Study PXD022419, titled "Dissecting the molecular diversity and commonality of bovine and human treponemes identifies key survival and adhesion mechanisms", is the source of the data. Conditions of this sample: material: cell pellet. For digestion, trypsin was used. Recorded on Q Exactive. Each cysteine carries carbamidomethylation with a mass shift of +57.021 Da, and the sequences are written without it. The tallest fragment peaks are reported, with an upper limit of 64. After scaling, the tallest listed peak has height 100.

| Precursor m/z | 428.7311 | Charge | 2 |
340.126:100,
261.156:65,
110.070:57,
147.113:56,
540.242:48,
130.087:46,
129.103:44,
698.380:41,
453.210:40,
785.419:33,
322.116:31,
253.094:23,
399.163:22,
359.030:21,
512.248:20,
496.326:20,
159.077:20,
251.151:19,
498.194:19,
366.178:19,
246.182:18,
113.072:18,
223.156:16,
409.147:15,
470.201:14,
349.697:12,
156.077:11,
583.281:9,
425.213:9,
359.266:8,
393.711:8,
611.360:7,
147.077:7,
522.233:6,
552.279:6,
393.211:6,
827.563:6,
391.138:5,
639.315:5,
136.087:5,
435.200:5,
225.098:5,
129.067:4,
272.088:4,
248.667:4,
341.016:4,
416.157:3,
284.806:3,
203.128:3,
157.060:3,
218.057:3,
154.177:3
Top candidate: ASSDHIVK [0.75]; else ASSDHLVK [0.25]
Leucine and isoleucine cannot be told apart here.
Observed mass: 855.448 Da
Assignments under the best match: {"147.11": "y_1", "246.18": "y_2", "359.27": "y_3", "496.33": "y_4", "248.67": "y_4²⁺", "611.36": "y_5", "698.38": "y_6", "349.70": "y_6²⁺", "785.42": "y_7", "393.21": "y_7²⁺", "159.08": "b_2", "498.19": "b_5", "129.10": "y_1-H2O", "130.09": "y_1-NH3", "470.20": "a_5", "322.12": "int(SDH-H2O)", "340.13": "int(SDH)", "366.18": "int(DHI)", "453.21": "int(SDHI)", "110.07": "H immonium"}